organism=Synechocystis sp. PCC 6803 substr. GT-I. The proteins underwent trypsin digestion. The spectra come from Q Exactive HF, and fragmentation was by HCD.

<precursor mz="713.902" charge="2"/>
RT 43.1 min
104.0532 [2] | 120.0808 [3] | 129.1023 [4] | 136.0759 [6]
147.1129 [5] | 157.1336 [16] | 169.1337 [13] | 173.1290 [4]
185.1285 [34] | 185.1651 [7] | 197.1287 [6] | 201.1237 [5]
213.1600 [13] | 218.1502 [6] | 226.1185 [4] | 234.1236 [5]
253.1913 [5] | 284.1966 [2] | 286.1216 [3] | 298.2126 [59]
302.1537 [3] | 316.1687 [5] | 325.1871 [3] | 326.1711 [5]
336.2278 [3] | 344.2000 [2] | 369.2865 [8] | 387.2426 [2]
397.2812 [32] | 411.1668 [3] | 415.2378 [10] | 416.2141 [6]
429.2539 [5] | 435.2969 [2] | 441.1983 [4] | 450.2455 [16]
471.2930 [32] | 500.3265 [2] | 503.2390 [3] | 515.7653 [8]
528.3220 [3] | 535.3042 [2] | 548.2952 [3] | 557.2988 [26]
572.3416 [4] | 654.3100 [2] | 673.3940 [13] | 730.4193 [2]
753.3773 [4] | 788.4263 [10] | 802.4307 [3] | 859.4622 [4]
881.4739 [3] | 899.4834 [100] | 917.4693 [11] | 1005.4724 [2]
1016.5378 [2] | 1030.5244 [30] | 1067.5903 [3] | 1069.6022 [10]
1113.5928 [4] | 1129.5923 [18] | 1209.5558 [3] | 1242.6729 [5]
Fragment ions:
* 899.4834 = y8
* 298.2126 = b3
* 185.1285 = b2
* 397.2812 = b4
* 471.2930 = y4
* 1030.5244 = y9
* 1129.5923 = y10
* 450.2455 = y8²⁺
* 157.1336 = a2
* 673.3940 = y6
* 213.1600 = internal IV
* 369.2865 = a4
* 515.7653 = y9²⁺
* 185.1651 = internal IV-CO
* 1242.6729 = y11
* 147.1129 = y1
* 226.1185 = internal PQ
* 129.1023 = y1-H2O
* 572.3416 = y5
* 802.4307 = y7
* 325.1871 = internal PQV
* 881.4739 = y8-H2O
* 528.3220 = b5
* 104.0532 = immonium M
* 500.3265 = a5
* 344.2000 = internal IVM
* 654.3100 = internal PETTPQ
Proposed peptide: AIIVMPETTPQVK [very high]
Mods: none
Monoisotopic mass: 1425.7901 Da
Explained intensity: 69%
Bonds covered: 9 of 12
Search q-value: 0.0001
Protein match: L-threonine dehydratase (ilvA, P73375)
Position in protein: 94-106
Species: Synechocystis sp.
Observed mass: 1425.789 Da